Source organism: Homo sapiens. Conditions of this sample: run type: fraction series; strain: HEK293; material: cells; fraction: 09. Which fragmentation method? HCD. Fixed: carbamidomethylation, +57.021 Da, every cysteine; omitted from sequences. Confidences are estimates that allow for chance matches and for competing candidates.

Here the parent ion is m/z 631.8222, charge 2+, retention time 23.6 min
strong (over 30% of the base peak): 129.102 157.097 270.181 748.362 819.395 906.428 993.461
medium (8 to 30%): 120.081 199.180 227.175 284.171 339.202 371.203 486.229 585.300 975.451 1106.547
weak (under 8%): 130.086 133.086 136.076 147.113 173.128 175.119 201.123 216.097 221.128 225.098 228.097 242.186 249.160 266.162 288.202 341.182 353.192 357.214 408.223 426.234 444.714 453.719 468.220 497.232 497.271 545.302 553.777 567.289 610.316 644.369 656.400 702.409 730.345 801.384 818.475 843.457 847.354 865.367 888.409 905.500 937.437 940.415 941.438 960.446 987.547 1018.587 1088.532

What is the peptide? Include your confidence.
[+43.0058]-LLSSAYVDSHK
Estimated probability: 99%

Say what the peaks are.
y1+ at 147.11; y2+ at 284.17; y3+ at 371.20; y4+ at 486.23; y5+ at 585.30; y6+ at 748.36; y7+ at 819.40; y8+ at 906.43; y8++ at 453.72; y9+ at 993.46; y9++ at 497.23; y10+ at 1106.55; y10++ at 553.78; b1+ at 157.10; b2+ at 270.18; b3+ at 357.21; y1-NH3+ at 130.09; y2-H2O+ at 266.16; y3-H2O+ at 353.19; y4-H2O+ at 468.22; y5-H2O+ at 567.29; y6-H2O+ at 730.35; y7-H2O+ at 801.38; y8-H2O++ at 444.71; y9-H2O+ at 975.45; y10-H2O+ at 1088.53; b3-H2O+ at 339.20; b4-H2O+ at 426.23; b5-H2O+ at 497.27; a1+ at 129.10; a2+ at 242.19; int. LS-CO at 173.13; int. LS at 201.12; int. SH at 225.10; imm. Y at 136.08

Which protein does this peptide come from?
Small ribosomal subunit protein mS27 (MRPS27, Q92552), residues 29 to 39.

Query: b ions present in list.
b1, b2 and b3.